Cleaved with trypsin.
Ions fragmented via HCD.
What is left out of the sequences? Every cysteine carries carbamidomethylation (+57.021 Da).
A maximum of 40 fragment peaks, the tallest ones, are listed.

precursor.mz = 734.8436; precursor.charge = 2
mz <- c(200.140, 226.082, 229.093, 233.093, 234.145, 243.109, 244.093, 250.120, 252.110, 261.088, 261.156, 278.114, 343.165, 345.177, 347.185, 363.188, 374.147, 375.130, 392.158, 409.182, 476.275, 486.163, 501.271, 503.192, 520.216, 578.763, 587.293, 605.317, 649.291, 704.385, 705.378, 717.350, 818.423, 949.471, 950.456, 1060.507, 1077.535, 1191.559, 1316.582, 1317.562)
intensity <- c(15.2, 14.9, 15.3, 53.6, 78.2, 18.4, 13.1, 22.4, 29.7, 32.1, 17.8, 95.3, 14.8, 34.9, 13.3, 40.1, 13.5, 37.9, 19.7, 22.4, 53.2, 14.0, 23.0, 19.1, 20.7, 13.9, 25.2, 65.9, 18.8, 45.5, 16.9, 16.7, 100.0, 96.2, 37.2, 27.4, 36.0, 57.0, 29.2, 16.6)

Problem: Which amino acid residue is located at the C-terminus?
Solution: Lysine (K).

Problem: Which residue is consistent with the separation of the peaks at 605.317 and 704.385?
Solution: Difference 99.068, in line with valine (V) (residue mass 99.068).

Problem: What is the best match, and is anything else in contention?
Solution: YNNQMNVELESK
Match confidence: confident

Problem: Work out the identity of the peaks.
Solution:
229.093	internal NN
234.145	y2
243.109	internal NQ
250.120	a2
261.088	b2-NH3
278.114	b2
343.165	internal NVE
345.177	y3-H2O
363.188	y3
374.147	b3-H2O
375.130	b3-NH3
392.158	b3
476.275	y4
503.192	b4-NH3
520.216	b4
605.317	y5
704.385	y6
818.423	y7
949.471	y8
1060.507	y9-NH3
1077.535	y9
1191.559	y10

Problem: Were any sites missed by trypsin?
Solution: No.

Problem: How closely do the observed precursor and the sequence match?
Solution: The calculated m/z comes out at 734.8405, for an error of +4.3 ppm.

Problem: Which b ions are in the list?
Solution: b2, b3 and b4.